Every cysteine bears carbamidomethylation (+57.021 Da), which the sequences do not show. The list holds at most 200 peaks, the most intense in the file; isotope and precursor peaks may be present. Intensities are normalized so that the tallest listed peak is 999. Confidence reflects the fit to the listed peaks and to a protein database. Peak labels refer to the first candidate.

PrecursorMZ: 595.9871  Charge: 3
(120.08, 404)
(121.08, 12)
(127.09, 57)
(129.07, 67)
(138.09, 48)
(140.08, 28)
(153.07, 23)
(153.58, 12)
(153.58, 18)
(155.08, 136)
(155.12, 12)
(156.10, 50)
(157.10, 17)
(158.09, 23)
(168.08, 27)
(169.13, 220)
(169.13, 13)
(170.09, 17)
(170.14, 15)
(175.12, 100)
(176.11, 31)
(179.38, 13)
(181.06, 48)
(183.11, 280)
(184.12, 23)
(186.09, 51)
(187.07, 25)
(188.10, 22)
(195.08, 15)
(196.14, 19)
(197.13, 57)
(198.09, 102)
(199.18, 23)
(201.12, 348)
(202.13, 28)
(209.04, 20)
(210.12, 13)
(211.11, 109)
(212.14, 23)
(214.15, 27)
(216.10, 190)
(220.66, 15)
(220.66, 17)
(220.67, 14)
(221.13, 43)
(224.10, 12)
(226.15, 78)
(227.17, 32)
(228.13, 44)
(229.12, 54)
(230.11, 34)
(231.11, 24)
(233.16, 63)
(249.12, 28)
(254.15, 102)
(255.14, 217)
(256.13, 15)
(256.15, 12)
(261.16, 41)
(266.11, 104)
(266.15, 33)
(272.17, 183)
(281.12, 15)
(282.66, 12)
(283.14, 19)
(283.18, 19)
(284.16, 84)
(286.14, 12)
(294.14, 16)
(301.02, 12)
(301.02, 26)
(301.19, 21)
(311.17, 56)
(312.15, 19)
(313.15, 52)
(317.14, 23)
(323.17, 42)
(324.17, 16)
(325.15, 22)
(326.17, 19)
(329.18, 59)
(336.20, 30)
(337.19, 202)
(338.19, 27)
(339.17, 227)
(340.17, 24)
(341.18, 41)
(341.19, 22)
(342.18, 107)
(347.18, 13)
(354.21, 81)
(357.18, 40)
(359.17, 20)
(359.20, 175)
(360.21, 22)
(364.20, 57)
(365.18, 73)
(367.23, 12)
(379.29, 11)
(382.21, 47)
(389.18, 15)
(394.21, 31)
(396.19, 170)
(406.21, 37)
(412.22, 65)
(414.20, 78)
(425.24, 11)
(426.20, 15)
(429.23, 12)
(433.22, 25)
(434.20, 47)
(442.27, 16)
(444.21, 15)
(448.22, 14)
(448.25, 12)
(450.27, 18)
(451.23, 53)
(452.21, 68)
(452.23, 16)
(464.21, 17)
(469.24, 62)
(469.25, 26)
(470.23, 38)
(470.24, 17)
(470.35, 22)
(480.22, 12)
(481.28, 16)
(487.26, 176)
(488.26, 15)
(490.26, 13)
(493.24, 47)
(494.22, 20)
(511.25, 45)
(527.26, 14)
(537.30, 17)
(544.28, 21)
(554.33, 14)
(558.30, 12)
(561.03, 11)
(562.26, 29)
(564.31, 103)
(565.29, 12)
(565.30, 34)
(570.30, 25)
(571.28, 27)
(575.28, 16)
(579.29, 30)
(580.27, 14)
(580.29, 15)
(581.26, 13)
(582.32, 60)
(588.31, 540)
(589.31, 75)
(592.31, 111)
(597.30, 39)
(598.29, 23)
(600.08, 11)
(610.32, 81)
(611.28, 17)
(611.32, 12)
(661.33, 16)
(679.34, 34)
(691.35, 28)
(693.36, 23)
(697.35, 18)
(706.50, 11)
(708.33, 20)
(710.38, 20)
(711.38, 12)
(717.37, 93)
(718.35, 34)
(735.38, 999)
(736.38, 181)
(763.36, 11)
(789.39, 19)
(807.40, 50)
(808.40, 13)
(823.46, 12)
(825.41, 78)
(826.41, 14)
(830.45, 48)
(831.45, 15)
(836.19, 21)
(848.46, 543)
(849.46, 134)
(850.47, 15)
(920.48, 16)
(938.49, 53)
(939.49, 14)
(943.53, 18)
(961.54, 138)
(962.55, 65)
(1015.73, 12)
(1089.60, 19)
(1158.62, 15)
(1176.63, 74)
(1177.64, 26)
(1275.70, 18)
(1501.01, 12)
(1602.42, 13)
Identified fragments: 175.12: y1, 272.17: y2, 359.20: y3, 487.26: y4, 588.31: y5, 735.38: y6, 848.46: y7, 961.54: y8, 481.28: y8++, 1089.60: y9, 1176.63: y10, 1275.70: y11, 229.12: b2, 357.18: b3, 414.20: b4, 511.25: b5, 610.32: b6, 697.35: b7, 825.41: b8, 938.49: b9, 158.09: y1-NH3, 255.14: y2-NH3, 341.19: y3-H2O, 342.18: y3-NH3, 469.25: y4-H2O, 470.23: y4-NH3, 570.30: y5-H2O, 571.28: y5-NH3, 717.37: y6-H2O, 718.35: y6-NH3, 830.45: y7-H2O, 943.53: y8-H2O, 1158.62: y10-H2O, 211.11: b2-H2O, 339.17: b3-H2O, 396.19: b4-H2O, 493.24: b5-H2O, 494.22: b5-NH3, 592.31: b6-H2O, 679.34: b7-H2O, 807.40: b8-H2O, 920.48: b9-H2O, 201.12: a2, 329.18: a3, 582.32: a6, 127.09: GP-CO internal, 155.08: GP internal, 169.13: PV-CO internal, 186.09: QG internal, 188.10: SQ-CO internal, 197.13: PV internal, 198.09: SQ-H2O internal, 199.18: IL-CO internal, 216.10: SQ internal, 221.13: FT-CO internal, 227.17: IL internal, 228.13: VQ internal, 230.11: TQ internal, 231.11: FT-H2O internal, 233.16: LF-CO internal, 249.12: FT internal, 254.15: GPV internal, 261.16: LF internal, 266.15: PVS-H2O internal, 283.14: QGP internal, 284.16: PVS internal, 313.15: QSP internal, 317.14: TQS internal, 341.18: GPVS internal, 382.21: VQGP internal, 412.22: PVSQ internal, 442.27: SQIL internal, 464.21: FTQS internal, 490.26: LFTQ internal, 120.08: imm(F), 121.08: imm(F) M+1, 170.14: PV-CO internal M+1, 202.13: a2 M+1, 256.15: y2-NH3 M+1, 340.17: b3-H2O M+1, 360.21: y3 M+1, 488.26: y4 M+1, 589.31: y5 M+1, 611.32: b6 M+1, 736.38: y6 M+1, 808.40: b8-H2O M+1, 826.41: b8 M+1, 831.45: y7-H2O M+1, 849.46: y7 M+1, 850.47: y7 M+2, 939.49: b9 M+1, 962.55: y8 M+1, 1177.64: y10 M+1
Interpretation: EVQGPVSQILFTQSPR [near certain, 99%]
Theoretical neutral mass: 1784.9421 Da
Bonds covered: 14 of 15
From protein: Hydrazine synthase subunit alpha (kuste2861, Q1Q0T2)
Protein positions: 51-66
Order taken from the database: E1-V2

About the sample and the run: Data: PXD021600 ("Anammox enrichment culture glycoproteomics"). Species listed for the study: Candidatus Kuenenia stuttgartensis and Candidatus Brocadia sapporoensis. Sample details: material: enrichment culture biomass. Digestion of the proteins employed trypsin. Instrument = Q Exactive; fragmentation = HCD.